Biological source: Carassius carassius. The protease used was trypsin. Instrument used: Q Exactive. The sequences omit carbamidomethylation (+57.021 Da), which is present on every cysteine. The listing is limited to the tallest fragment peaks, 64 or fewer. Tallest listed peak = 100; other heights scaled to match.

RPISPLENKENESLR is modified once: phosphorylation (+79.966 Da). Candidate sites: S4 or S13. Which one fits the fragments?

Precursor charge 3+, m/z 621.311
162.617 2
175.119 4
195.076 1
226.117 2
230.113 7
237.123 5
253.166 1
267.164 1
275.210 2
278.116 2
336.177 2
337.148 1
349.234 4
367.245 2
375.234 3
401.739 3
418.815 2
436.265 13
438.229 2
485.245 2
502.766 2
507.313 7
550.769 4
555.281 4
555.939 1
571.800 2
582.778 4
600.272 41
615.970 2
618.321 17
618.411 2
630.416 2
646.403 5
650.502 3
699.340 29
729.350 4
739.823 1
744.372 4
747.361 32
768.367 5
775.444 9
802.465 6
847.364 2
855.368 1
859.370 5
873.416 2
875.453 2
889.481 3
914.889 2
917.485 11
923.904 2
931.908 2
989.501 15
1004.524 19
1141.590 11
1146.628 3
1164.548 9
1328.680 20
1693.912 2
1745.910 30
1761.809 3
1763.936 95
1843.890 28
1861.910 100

Site: S4. Peptide: RPIS(ph)PLENKENESLR. When tested against y5 at 618.321, y6 at 747.361 and y11 at 1328.680, the placement at S4 holds and the placement at S13 does not.

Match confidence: 99%
Fragment annotation: 175.119 y1, 267.164 b5-H3PO4++, 349.234 b3-H2O, 367.245 b3, 375.234 y3, 436.265 b4-H3PO4, 438.229 y7++, 550.769 y9-H2O++, 618.321 y5, 646.403 b6-H3PO4, 729.350 y6-H2O, 739.823 y12-NH3++, 744.372 b6, 747.361 y6, 775.444 b7-H3PO4, 873.416 b7, 875.453 y7, 889.481 b8-H3PO4, 989.501 y8, 1146.628 b10-H3PO4, 1328.680 y11, 1861.910 p